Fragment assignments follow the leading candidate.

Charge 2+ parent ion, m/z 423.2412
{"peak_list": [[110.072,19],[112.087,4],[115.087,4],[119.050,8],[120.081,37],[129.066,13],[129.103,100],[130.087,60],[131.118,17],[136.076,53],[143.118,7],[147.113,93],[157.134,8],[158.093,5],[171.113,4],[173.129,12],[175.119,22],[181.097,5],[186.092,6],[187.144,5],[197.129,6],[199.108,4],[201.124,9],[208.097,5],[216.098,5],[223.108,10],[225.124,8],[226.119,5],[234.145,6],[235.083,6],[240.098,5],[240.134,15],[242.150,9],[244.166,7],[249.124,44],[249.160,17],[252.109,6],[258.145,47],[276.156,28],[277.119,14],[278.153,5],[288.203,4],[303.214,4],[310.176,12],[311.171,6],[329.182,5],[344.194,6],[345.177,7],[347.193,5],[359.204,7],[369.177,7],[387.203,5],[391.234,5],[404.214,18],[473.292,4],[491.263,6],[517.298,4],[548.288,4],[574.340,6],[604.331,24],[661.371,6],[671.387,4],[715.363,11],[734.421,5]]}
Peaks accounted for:
ion	m/z
y1 +K	147.113
y2 +E	276.156
y3 +A	347.193
y4 +G	404.214
y5 +L	517.298
y6 +S	604.331
b2 +LQ	242.150
b3 +S	329.182
y1-H2O	129.103
y1-NH3	130.087
y2-H2O	258.145
y7-NH3	715.363
b2-NH3	225.124
b3-H2O	311.171
Peptide call: LQSLGAEK (high, 99%)
Formula: C36H64N10O13
Calculated mass: 844.4654 Da
Precursor mass error: +2.9 ppm
Source protein: Envoplakin (Evpl, Q9D952)
Organism: Mus musculus
Observed mass: 844.468 Da

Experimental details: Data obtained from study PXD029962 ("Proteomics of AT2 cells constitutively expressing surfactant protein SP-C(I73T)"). The origin of the sample is Mus musculus. Conditions of this sample: strain: C57BL/6J; material: isolated lung alveolar type 2 cells; genotype: wild type (WT/CreERT). The protein sample was treated with trypsin for digestion. The fragmentation method was HCD, and the measurements were made on Q Exactive HF.